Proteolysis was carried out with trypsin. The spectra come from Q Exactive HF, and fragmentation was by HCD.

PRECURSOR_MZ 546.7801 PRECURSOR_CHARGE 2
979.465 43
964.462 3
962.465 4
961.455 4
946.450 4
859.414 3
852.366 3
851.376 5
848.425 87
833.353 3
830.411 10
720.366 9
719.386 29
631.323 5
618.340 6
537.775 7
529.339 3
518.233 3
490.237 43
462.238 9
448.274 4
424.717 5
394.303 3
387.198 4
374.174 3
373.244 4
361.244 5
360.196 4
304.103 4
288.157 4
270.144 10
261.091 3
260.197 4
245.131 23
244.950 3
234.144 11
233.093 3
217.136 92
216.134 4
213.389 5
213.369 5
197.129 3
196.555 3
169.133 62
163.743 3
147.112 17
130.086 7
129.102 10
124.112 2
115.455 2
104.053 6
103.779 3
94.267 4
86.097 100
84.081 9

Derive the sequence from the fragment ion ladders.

In neutral form, the 2+ precursor at m/z 546.7801 has a mass of 1091.546 Da.

y series, read from the C-terminus, beginning at water plus a proton (19.018):
y1 147.112: +128.094 = K
y2 234.144: +87.032 = S
y4 462.238: +228.094 = a mass that would fit D + L/I, or E + V, or M + P, or N + N
y5 618.340: +156.102 = R
y6 719.386: +101.046 = T
y7 848.425: +129.039 = E
y8 979.465: +131.040 = M
Beyond the last y ion, up to the whole peptide (MH+): 113.09 = L/I

b ladder (N-terminus first), start = proton (1.007):
b2 245.131: +244.124 = a mass that would fit F + P, or L/I + M
b3 374.174: +129.043 = E
b5 631.323: +257.149 = a mass that would fit E + K, or R + T
b7 859.414: +228.091 = a mass that would fit M + P, or N + N
b8 946.450: +87.036 = S
Subtract the last b ion from the whole peptide (MH+, less water): 128.09 = K

Partial sequence: LMETR{228.091}SK. L stands for leucine or isoleucine, which have the same mass.

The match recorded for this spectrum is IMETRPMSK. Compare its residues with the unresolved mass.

Gap 228.091 -> PM (228.093)
Whole peptide: calculated 1091.547 Da, measured 1091.546.

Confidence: 99%
What each peak is: 84.081 imm K-NH3, 86.097 imm L/I, 104.053 imm M, 129.102 y1-H2O, 130.086 y1-NH3, 147.112 y1, 216.134 y2-H2O, 217.136 a2, 233.093 int ME-CO, 234.144 y2, 245.131 b2, 261.091 int ME, 360.196 y6++, 374.174 b3, 387.198 int ETR, 424.717 y7++, 462.238 y4, 490.237 y8++, 537.775 parent-H2O++, 618.340 y5, 631.323 b5, 719.386 y6, 830.411 y7-H2O, 848.425 y7, 859.414 b7, 946.450 b8, 961.455 y8-H2O, 962.465 y8-H2O isotope, 979.465 y8